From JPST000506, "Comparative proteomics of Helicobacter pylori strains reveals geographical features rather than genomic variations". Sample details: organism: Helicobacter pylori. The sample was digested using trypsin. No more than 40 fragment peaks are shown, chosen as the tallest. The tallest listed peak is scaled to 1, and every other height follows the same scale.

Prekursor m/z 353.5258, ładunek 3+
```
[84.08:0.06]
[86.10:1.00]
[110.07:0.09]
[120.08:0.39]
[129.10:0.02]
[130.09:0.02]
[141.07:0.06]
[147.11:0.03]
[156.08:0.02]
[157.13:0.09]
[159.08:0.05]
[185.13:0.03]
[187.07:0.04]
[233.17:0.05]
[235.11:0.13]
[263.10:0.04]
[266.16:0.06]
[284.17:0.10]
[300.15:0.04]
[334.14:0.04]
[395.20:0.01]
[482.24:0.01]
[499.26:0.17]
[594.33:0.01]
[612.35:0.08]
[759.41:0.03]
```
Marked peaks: y1 (147.11), y2 (284.17), y4 (499.26), y5 (612.35), y6 (759.41), b2 (185.13), b3 (300.15), y1-H2O (129.10), y1-NH3 (130.09), y2-H2O (266.16), y3-NH3 (395.20), y5-H2O (594.33), a2 (157.13), int. AD-CO (159.08), int. AD (187.07), int. DF-CO (235.11), int. DF (263.10), int. ADF (334.14), imm. K-NH3 (84.08), imm. L/I (86.10), imm. H (110.07), imm. F (120.08)
Candidate sequences:
1. LADFLSQHK, probability 99%
Modifications: none | Molecular formula: C48H75N13O14 | Intensity explained: 95% | Backbone bonds with an ion: 6 of 8